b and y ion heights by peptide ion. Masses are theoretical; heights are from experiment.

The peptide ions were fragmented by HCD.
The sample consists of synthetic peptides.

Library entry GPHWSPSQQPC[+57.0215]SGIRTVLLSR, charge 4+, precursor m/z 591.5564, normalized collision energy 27
BEGIN PEAKS
155.08 | 1 [b2]
175.12 | 2 [y1]
292.14 | 1 [b3]
331.66 | 3 [b6^2+]
375.17 | 4 [b7^2+]
439.20 | 8 [b8^2+]
453.59 | 22 [y12^3+]
478.22 | 2 [b4]
488.32 | 1 [y4]
503.23 | 8 [b9^2+]
551.34 | 3 [y10^2+]
565.25 | 6 [b5]
631.36 | 7 [y11^2+]
679.88 | 100 [y12^2+]
691.36 | 1 [y18^3+]
743.91 | 14 [y13^2+]
749.34 | 5 [b7]
807.94 | 3 [y14^2+]
877.40 | 5 [b8]
1005.45 | 3 [b9]
END PEAKS

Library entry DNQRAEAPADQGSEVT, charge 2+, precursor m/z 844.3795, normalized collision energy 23
BEGIN PEAKS
120.07 | 1 [y1]
219.13 | 6 [y2]
348.18 | 2 [y3]
358.14 | 1 [b3]
435.21 | 2 [y4]
492.23 | 3 [y5]
514.24 | 4 [b4]
585.27 | 4 [b5]
598.77 | 5 [b11^2+]
620.29 | 4 [y6]
627.28 | 10 [b12^2+]
670.79 | 9 [b13^2+]
714.32 | 25 [b6]
729.84 | 2 [y14^2+]
735.32 | 58 [y7]
735.32 | 58 [b14^2+]
784.85 | 68 [b15^2+]
785.35 | 100 [b7]
806.35 | 1 [y8]
882.41 | 2 [b8]
903.41 | 40 [y9]
953.44 | 11 [b9]
974.44 | 13 [y10]
1068.47 | 10 [b10]
1103.49 | 1 [y11]
1174.52 | 1 [y12]
1196.53 | 8 [b11]
1253.55 | 4 [b12]
1340.58 | 2 [b13]
1469.63 | 2 [b14]
END PEAKS

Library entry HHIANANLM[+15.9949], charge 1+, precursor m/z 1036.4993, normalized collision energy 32
BEGIN PEAKS
166.05 | 69 [y1]
279.14 | 66 [y2]
393.18 | 36 [y3]
644.33 | 100 [b6]
758.37 | 35 [b7]
871.45 | 64 [b8]
END PEAKS

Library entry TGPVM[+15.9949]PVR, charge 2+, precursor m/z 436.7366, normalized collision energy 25
BEGIN PEAKS
159.08 | 6 [b2]
175.12 | 3 [y1]
256.13 | 2 [b3]
309.18 | 1 [y5^2+]
355.20 | 2 [b4]
357.70 | 100 [y6^2+]
371.24 | 15 [y3]
386.21 | 27 [y7^2+]
502.23 | 2 [b5]
518.28 | 19 [y4]
617.34 | 8 [y5]
698.35 | 1 [b7]
714.40 | 13 [y6]
771.42 | 3 [y7]
END PEAKS

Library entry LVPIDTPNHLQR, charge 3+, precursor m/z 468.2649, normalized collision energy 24
BEGIN PEAKS
175.12 | 1 [y1]
213.16 | 14 [b2]
277.16 | 1 [y4^2+]
303.18 | 2 [y2]
382.71 | 5 [y6^2+]
416.26 | 3 [y3]
433.24 | 8 [y7^2+]
490.75 | 21 [y8^2+]
547.29 | 12 [y9^2+]
553.32 | 2 [y4]
595.82 | 100 [y10^2+]
645.35 | 3 [y11^2+]
667.36 | 1 [y5]
764.42 | 9 [y6]
865.46 | 3 [y7]
980.49 | 8 [y8]
1093.57 | 1 [y9]
END PEAKS

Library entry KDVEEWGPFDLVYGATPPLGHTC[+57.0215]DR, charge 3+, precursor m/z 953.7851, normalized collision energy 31
BEGIN PEAKS
175.12 | 10 [y1]
244.13 | 4 [b2]
343.20 | 4 [b3]
472.24 | 6 [b4]
478.22 | 13 [y8^2+]
526.75 | 100 [y9^2+]
551.22 | 6 [y4]
577.27 | 11 [y10^2+]
601.28 | 8 [b5]
602.27 | 14 [b10^2+]
658.81 | 6 [b11^2+]
688.28 | 3 [y5]
708.35 | 6 [b12^2+]
722.84 | 4 [y13^2+]
745.30 | 9 [y6]
787.36 | 16 [b6]
789.88 | 3 [b13^2+]
844.38 | 10 [b7]
858.39 | 5 [y7]
955.44 | 23 [y8]
1052.49 | 95 [y9]
1153.54 | 13 [y10]
1203.53 | 18 [b10]
1224.58 | 6 [y11]
1281.60 | 21 [y12]
1316.62 | 21 [b11]
1415.68 | 16 [b12]
1444.66 | 16 [y13]
1807.85 | 4 [b16]
END PEAKS

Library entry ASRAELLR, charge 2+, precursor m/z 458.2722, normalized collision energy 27
BEGIN PEAKS
159.08 | 14 [b2]
175.12 | 100 [y1]
288.20 | 9 [y2]
314.67 | 5 [b6^2+]
315.18 | 14 [b3]
371.22 | 7 [b7^2+]
379.24 | 8 [y6^2+]
401.29 | 34 [y3]
422.75 | 5 [y7^2+]
515.26 | 41 [b5]
530.33 | 15 [y4]
601.37 | 49 [y5]
628.34 | 48 [b6]
741.43 | 93 [b7]
END PEAKS

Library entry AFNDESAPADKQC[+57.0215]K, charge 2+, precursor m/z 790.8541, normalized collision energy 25
BEGIN PEAKS
147.11 | 4 [y1]
219.11 | 10 [b2]
307.14 | 12 [y2]
333.16 | 7 [b3]
423.71 | 3 [y7^2+]
435.20 | 6 [y3]
448.18 | 15 [b4]
563.30 | 21 [y4]
567.27 | 11 [y10^2+]
577.23 | 9 [b5]
624.78 | 8 [y11^2+]
664.26 | 6 [b6]
678.32 | 7 [y5]
681.80 | 48 [y12^2+]
717.80 | 2 [b13^2+]
735.29 | 13 [b7]
749.36 | 3 [y6]
755.34 | 11 [y13^2+]
846.41 | 100 [y7]
917.45 | 23 [y8]
1004.48 | 40 [y9]
1018.41 | 4 [b10]
1133.53 | 13 [y10]
1248.55 | 9 [y11]
1274.56 | 6 [b12]
1362.60 | 5 [y12]
1434.60 | 4 [b13]
END PEAKS

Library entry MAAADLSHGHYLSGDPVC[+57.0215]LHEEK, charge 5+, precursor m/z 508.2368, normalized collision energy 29
BEGIN PEAKS
147.11 | 9 [y1]
203.08 | 24 [b2]
271.63 | 2 [y4^2+]
274.12 | 5 [b3]
276.16 | 10 [y2]
328.17 | 2 [y5^2+]
337.84 | 4 [y8^3+]
385.51 | 1 [b11^3+]
395.19 | 4 [y10^3+]
405.20 | 7 [y3]
408.19 | 10 [y6^2+]
423.20 | 1 [b12^3+]
427.69 | 1 [b9^2+]
452.21 | 1 [b13^3+]
457.72 | 2 [y7^2+]
460.19 | 2 [b5]
496.22 | 14 [b10^2+]
506.25 | 100 [y8^2+]
509.56 | 8 [b15^3+]
516.25 | 2 [y13^3+]
542.26 | 20 [y4]
563.76 | 10 [y9^2+]
577.76 | 7 [b11^2+]
580.94 | 3 [y15^3+]
592.27 | 13 [y10^2+]
626.62 | 8 [y16^3+]
628.28 | 5 [b18^3+]
635.79 | 32 [y11^2+]
655.34 | 13 [y5]
655.64 | 11 [y17^3+]
692.33 | 6 [y12^2+]
693.33 | 9 [y18^3+]
731.67 | 15 [y19^3+]
755.35 | 21 [y20^3+]
763.84 | 7 [b15^2+]
773.86 | 2 [y13^2+]
779.03 | 4 [y21^3+]
797.36 | 3 [b8]
815.37 | 30 [y6]
870.90 | 2 [y15^2+]
914.44 | 4 [y7]
1011.49 | 13 [y8]
1126.52 | 1 [y9]
1183.54 | 3 [y10]
1270.57 | 4 [y11]
END PEAKS

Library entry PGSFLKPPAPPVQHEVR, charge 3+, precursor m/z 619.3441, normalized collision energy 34
BEGIN PEAKS
155.08 | 23 [b2]
175.12 | 19 [y1]
242.11 | 22 [b3]
270.65 | 2 [y4^2+]
274.19 | 23 [y2]
364.21 | 12 [b7^2+]
389.18 | 20 [b4]
403.23 | 4 [y3]
412.74 | 6 [b8^2+]
432.74 | 24 [y7^2+]
448.26 | 7 [b9^2+]
481.26 | 100 [y8^2+]
496.78 | 9 [b10^2+]
502.27 | 17 [b5]
516.78 | 2 [y9^2+]
540.29 | 15 [y4]
545.31 | 3 [b11^2+]
565.31 | 6 [y10^2+]
613.84 | 68 [y11^2+]
630.36 | 22 [b6]
668.35 | 25 [y5]
677.88 | 12 [y12^2+]
727.41 | 8 [b7]
767.42 | 16 [y6]
851.48 | 2 [y15^2+]
864.47 | 64 [y7]
895.50 | 19 [b9]
961.52 | 39 [y8]
992.56 | 2 [b10]
1032.56 | 8 [y9]
1129.61 | 17 [y10]
1226.66 | 32 [y11]
END PEAKS